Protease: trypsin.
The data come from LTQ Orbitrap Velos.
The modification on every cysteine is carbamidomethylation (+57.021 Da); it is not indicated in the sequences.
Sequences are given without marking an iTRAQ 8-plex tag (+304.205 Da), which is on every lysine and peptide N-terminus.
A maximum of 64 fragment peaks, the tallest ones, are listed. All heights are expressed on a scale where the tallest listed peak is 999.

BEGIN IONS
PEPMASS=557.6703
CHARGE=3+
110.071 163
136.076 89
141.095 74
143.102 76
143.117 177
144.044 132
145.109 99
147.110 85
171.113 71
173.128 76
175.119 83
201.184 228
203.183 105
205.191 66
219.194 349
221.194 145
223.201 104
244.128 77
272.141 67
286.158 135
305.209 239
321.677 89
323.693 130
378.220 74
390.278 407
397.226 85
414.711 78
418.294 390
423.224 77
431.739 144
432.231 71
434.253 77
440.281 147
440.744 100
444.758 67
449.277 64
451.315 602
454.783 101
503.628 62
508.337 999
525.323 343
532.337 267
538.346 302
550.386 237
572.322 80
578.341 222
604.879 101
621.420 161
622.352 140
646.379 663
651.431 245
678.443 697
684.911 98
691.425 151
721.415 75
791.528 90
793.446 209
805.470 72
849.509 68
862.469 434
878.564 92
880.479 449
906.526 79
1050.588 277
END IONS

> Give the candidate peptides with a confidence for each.
1. LNNFSIGLGK (confidence 0.99)

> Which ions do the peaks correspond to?
y1 = 451.315, y2 = 508.337, y3 = 621.420, y4 = 678.443, y5 = 791.528, y6 = 878.564, b1 = 418.294, b2 = 532.337, b3 = 646.379, b4 = 793.446, b5 = 880.479, b7 = 1050.588, b5-H2O = 862.469, int(IG-CO) = 143.117, int(IG) = 171.113, cleaved tag = 305.209

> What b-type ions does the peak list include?
b1, b2, b3, b4, b5 and b7.

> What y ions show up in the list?
y1, y2, y3, y4, y5 and y6.

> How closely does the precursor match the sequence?
The m/z calculates to 557.6732, so the error is -5.1 ppm.